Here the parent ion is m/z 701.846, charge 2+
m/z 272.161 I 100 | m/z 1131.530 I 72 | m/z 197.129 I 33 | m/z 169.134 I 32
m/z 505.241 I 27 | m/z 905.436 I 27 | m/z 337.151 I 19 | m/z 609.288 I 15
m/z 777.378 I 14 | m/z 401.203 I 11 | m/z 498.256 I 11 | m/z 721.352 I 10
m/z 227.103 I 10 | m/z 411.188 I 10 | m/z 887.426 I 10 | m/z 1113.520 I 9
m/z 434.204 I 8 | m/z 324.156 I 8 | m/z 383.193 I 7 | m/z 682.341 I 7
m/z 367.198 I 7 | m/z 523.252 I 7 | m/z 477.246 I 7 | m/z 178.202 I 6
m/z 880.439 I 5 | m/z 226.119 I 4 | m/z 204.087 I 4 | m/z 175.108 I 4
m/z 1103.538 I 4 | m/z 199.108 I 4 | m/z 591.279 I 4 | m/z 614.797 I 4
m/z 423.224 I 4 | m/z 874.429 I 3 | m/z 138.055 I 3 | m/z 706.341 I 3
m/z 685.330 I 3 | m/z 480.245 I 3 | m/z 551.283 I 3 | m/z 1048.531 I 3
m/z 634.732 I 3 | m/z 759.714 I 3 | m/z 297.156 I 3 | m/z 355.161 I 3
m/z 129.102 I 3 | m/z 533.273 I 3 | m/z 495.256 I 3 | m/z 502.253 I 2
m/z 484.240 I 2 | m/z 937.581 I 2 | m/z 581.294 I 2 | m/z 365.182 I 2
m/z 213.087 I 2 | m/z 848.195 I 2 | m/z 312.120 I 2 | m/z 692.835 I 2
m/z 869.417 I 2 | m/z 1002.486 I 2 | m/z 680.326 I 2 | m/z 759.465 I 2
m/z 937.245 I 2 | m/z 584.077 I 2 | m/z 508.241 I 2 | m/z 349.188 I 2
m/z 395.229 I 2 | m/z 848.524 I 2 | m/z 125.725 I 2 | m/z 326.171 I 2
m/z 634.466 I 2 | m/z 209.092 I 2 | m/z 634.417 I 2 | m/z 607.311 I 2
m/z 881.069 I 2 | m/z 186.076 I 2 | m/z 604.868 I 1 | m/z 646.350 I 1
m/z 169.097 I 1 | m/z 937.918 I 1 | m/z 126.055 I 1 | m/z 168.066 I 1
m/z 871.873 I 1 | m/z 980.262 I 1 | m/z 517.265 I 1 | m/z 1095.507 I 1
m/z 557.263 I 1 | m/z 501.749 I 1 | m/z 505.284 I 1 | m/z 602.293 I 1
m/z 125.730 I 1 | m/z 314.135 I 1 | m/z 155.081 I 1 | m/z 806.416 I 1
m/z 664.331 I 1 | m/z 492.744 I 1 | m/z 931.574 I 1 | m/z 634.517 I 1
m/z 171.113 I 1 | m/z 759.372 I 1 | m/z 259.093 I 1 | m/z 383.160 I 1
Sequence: EPQPAPTPSPEPVG
Confidence: near certain
Mods: none | Explained intensity: 79% | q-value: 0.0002 | Species: Physcomitrium patens
Annotation:
| m/z | ion |
|---|---|
| 175.11 | y2+ |
| 272.16 | y3+ |
| 401.20 | y4+ |
| 498.26 | y5+ |
| 682.34 | y7+ |
| 880.44 | y9+ |
| 1048.53 | y11+ |
| 227.10 | b2+ |
| 355.16 | b3+ |
| 523.25 | b5+ |
| 721.35 | b7+ |
| 905.44 | b9+ |
| 1002.49 | b10+ |
| 1131.53 | b11+ |
| 383.19 | y4-H2O+ |
| 480.25 | y5-H2O+ |
| 664.33 | y7-H2O+ |
| 209.09 | b2-H2O+ |
| 337.15 | b3-H2O+ |
| 434.20 | b4-H2O+ |
| 505.24 | b5-H2O+ |
| 602.29 | b6-H2O+ |
| 887.43 | b9-H2O+ |
| 1113.52 | b11-H2O+ |
| 199.11 | a2+ |
| 495.26 | a5+ |
| 1103.54 | a11+ |
| 692.84 | precursor-H2O++ |
| 169.10 | internal-PA |
| 169.13 | internal-PV-CO |
| 197.13 | internal-PV |
| 226.12 | internal-PQ |
| 297.16 | internal-QPA |
| 314.14 | internal-SPE |
| 324.16 | internal-PEP |
| 326.17 | internal-EPV |
| 367.20 | internal-PAPT |
| 411.19 | internal-PSPE |
| 423.22 | internal-PEPV |
| 508.24 | internal-PSPEP |
| 551.28 | internal-PAPTPS |
| 607.31 | internal-PSPEPV |
| 609.29 | internal-PTPSPE |

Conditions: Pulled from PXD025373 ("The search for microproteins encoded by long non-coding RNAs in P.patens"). Taxon: Physcomitrium patens. Peptidomic mass spectrometry of the moss Physcomitrella patens was used to validate translation of small open reading frames predicted in long non-coding RNAs. Endogenous peptide extraction as described previously; LC-MS/MS on a Q Exactive HF. Experimental condition: material: gametophore; extract: endogenous peptides. Take into account that no protease digestion was applied to these peptides. Instrument and fragmentation method: Q Exactive HF, HCD.